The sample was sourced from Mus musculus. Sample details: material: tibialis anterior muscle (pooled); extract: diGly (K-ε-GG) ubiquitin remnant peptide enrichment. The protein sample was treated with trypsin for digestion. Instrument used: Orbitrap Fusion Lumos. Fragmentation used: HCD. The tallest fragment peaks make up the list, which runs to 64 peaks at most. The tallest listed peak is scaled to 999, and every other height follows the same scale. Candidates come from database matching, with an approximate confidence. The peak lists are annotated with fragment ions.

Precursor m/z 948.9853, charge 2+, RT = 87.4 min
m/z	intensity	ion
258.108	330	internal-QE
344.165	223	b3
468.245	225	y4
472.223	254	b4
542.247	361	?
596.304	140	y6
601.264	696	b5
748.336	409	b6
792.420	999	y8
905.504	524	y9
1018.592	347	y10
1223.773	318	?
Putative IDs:
1. [Formyl]-LAMQEFMILPVGASSFK (very likely)
Precursor error: +1.9 ppm; Bonds covered: 9 of 16; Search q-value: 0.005; Protein's organism: Mus musculus; Residues the ladder does not order: L1-M3, P10-V11, G12-A13, S14-K17